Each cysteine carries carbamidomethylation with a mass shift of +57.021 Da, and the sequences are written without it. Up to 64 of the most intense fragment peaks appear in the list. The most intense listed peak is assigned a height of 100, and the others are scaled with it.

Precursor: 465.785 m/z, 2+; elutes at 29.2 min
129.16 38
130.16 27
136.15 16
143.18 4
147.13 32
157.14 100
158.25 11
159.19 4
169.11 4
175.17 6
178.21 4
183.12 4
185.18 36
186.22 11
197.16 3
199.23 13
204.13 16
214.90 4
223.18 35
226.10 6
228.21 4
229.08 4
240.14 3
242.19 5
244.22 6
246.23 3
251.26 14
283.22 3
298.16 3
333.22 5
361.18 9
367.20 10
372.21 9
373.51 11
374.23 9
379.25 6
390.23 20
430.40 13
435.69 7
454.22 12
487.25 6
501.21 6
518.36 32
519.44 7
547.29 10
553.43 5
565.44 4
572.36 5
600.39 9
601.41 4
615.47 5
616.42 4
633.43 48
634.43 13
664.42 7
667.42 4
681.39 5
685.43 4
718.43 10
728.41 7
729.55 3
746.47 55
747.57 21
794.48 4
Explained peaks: 147.13: y1 +K, 246.23: y2 +V, 333.22: y3 +S, 390.23: y4 +G, 518.36: y5 +K, 633.43: y6 +D, 746.47: y7 +I, 430.40: y8(2+) +L, 185.18: b2 +AL, 298.16: b3 +I, 685.43: b7, 129.16: y1-H2O, 228.21: y2-H2O, 372.21: y4-H2O, 615.47: y6-H2O, 728.41: y7-H2O, 667.42: b7-H2O, 157.14: a2, 519.44: y5 M+1, 634.43: y6 M+1, 729.55: y7-H2O M+1, 747.57: y7 M+1
Top candidate: ALIDKGSVK
Confidence: near certain, 99%
Mods: none; Calculated mass: 929.5546 Da; Cleavages seen: 8 of 8; Residues the ladder does not order: none

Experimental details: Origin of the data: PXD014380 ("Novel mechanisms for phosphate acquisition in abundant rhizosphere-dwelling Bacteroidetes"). The sample is from Flavobacterium sp. 316. Cultures in Minimal A medium (glucose) with 1.4 mM or 50 µM KH2PO4, harvested mid-exponential (~18 h); tryptic peptides, nanoLC reversed phase C18 (PepMap), Orbitrap Fusion, HCD with ion trap MS2, label-free quantification (MaxQuant). Experimental condition: strain: DSM2064 (UW101); treatment: phosphate deplete; dose: 50 µM KH2PO4; medium: Minimal A medium with glucose. Digest: trypsin. Analysis was carried out on Orbitrap Fusion ETD. Fragment m/z values are accurate only to about 0.5.